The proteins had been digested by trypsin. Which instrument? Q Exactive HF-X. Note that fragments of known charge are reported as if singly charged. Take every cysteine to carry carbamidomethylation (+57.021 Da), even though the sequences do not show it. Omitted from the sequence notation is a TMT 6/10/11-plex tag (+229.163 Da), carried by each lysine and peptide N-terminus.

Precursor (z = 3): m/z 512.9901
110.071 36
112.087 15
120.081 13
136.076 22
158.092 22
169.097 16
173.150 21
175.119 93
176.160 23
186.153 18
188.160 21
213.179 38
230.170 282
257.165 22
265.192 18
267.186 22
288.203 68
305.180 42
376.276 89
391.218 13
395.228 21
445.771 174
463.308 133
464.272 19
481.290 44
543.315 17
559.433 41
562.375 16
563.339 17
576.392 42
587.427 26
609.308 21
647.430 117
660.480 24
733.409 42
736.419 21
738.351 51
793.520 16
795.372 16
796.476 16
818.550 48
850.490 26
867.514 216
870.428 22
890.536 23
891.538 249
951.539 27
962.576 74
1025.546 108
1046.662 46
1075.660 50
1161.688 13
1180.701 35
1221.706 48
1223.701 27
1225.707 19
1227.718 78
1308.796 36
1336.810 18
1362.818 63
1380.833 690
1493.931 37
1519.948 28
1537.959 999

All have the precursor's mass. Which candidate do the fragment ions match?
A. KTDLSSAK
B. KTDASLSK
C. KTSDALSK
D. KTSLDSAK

Answer: C, KTSDALSK. Number of matched b and y ions: 3 for A, 6 for B, 9 for C and 3 for D.

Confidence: 99%
Marked peaks:
tag ion: 230.17
y1: 376.28
b4 2+: 445.77
y2: 463.31
b5 2+: 481.29
a1: 559.43
y3: 576.39
b1: 587.43
y4: 647.43
a2: 660.48
b4: 890.54
b7: 1161.69